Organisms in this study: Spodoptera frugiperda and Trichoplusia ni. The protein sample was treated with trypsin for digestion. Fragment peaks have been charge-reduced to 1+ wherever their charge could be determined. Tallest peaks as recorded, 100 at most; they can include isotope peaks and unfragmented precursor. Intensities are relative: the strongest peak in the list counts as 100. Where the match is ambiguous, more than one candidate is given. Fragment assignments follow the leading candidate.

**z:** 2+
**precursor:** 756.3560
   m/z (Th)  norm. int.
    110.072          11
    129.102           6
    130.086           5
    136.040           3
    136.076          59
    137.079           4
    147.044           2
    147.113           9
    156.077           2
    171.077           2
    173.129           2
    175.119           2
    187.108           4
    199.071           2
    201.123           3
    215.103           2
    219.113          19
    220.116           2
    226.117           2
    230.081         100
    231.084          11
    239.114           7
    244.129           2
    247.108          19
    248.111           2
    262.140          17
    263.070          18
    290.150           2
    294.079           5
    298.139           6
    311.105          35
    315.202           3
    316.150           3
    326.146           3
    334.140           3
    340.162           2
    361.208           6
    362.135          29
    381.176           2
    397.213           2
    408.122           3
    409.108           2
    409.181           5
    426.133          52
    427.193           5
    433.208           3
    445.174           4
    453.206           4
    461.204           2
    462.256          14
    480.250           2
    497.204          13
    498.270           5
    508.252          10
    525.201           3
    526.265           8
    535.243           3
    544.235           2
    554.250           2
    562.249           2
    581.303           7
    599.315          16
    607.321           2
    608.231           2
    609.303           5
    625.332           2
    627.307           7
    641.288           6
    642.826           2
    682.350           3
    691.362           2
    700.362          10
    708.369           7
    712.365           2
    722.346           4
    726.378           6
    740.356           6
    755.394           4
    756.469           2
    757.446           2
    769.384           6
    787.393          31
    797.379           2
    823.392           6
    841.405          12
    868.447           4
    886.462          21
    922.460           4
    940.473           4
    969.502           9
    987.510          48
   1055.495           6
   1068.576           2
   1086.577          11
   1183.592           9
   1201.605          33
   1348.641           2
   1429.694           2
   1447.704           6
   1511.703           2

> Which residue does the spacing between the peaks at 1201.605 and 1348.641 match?
That is a gap of 147.036, so it matches methionine (M) with oxidation (residue mass 147.035).

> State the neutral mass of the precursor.
Mass (neutral) 1510.697 Da, computed as (m/z − 1.00728) × 2.

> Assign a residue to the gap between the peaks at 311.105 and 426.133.
That is a gap of 115.028, so it matches aspartate (D) (residue mass 115.027).

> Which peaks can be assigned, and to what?
imm(H) (110.072) | y1-H2O (129.102) | y1-NH3 (130.086) | imm(Y) (136.076) | imm(Y) M+1 (137.079) | y1 (147.113) | int(VT-CO) (173.129) | int(VS) (187.108) | int(VT) (201.123) | int(DV) (215.103) | int(TH) (239.114) | y2-H2O (244.129) | b2-CH4SO (247.108) | b2-CH4SO M+1 (248.111) | y2 (262.140) | int(M(+15.99)D) (263.070) | int(DVT-H2O) (298.139) | b2 (311.105) | int(DVT) (316.150) | int(STH) (326.146) | int(THT) (340.162) | y3 (361.208) | b3-CH4SO (362.135) | b3-H2O (408.122) | b3 (426.133) | int(STHT) (427.193) | int(HTVD) (453.206) | b4-CH4SO (461.204) | y4 (462.256) | a4 (497.204) | b4 (525.201) | b5-CH4SO (562.249) | y5-H2O (581.303) | y5 (599.315) | y6-H2O (682.350) | y6 (700.362) | y7-H2O (769.384) | y7 (787.393) | y8-H2O (868.447) | y8 (886.462) | y9-H2O (969.502) | y9 (987.510) | y10-H2O (1068.576) | y10 (1086.577) | y11-H2O (1183.592) | y11 (1201.605) | y12 (1348.641) | precursor (1511.703)

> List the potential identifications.
YM(+15.99)DVTVSTHTVDK [0.99]

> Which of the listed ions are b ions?
b2, b3 and b4.

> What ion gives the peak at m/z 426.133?
Peak at m/z 426.133, assigned b3: the first 3 residues (YMD), charge 1+.

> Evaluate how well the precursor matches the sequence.
Computed m/z 756.3560, giving +0.1 ppm error.